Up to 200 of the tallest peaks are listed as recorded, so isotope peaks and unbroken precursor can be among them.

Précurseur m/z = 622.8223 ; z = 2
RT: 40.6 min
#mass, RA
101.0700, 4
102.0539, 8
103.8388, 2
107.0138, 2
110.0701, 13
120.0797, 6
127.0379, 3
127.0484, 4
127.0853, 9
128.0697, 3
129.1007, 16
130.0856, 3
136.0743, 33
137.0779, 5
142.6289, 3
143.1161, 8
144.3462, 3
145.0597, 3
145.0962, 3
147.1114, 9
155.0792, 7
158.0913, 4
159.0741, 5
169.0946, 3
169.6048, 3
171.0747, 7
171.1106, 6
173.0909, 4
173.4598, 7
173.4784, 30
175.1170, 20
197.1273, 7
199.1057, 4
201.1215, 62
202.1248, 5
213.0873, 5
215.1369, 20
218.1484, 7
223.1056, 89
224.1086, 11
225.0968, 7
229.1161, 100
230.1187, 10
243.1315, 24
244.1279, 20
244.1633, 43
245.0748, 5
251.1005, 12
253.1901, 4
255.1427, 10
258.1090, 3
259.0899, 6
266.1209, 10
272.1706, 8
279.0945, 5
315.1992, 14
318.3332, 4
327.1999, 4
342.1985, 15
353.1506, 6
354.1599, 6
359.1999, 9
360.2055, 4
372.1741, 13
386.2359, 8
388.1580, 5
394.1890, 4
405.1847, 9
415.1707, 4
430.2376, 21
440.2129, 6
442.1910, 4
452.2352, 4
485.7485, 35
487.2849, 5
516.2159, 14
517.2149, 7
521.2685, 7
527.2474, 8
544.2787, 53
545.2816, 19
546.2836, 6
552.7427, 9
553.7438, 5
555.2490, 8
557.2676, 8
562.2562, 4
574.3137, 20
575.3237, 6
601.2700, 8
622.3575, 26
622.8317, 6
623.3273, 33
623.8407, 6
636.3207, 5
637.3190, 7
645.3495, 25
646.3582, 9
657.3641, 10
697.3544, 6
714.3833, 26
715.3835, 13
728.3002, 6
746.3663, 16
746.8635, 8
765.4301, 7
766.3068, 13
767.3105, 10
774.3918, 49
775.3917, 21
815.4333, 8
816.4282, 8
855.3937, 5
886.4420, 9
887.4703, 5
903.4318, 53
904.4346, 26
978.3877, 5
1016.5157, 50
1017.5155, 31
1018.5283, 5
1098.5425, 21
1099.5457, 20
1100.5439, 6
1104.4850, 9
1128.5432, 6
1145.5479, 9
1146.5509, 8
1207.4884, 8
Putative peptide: VELEEASTAAPK
Match confidence: high, 99%
Alternatives: none found
Theoretical neutral mass: 1243.6296 Da; Error: +0.4 ppm; Bonds covered: 11 of 11; Neutral mass: 1243.630 Da; Order not shown by the fragments: none
Peak assignments: 229.1161 -> b2 | 201.1215 -> a2 | 903.4318 -> y9 | 1016.5157 -> y10 | 774.3918 -> y8 | 244.1633 -> y2 | 1017.5155 -> y10+i | 904.4346 -> y9+i | 645.3495 -> y7 | 775.3917 -> y8+i | 244.1279 -> int TAA | 574.3137 -> y6 | 129.1007 -> y1-H2O | 342.1985 -> b3 | 315.1992 -> y3 | 372.1741 -> int ELE | 230.1187 -> b2+i | 147.1114 -> y1 | 646.3582 -> y7+i | 1145.5479 -> y11 | 102.0539 -> E immonium | 1146.5509 -> y11+i | 386.2359 -> y4 | 354.1599 -> int ELE-H2O | 487.2849 -> y5 | 202.1248 -> a2+i | 130.0856 -> y1-NH3
Probably co-isolated: SYYSHQPDATGLNASPR/3 at m/z 621.96, with 175.1170 -> y1 | 251.1005 -> b2 | 272.1706 -> y2 | 359.1999 -> y3 | 430.2376 -> y4 | 544.2787 -> y5 | 657.3641 -> y6 | 714.3833 -> y7 | 766.3068 -> b6 | 815.4333 -> y8 | 978.3877 -> b8 | 1098.5425 -> y11 | 1207.4884 -> b11

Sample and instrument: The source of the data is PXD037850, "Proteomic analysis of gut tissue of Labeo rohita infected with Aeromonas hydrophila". Sample organism: Labeo rohita. Recorded for this sample: material: intestine tissue; treatment: vehicle (PBS injection); time: 48 hours post infection. Protein digestion was performed with trypsin. Note that the data were acquired on Orbitrap Fusion with HCD fragmentation.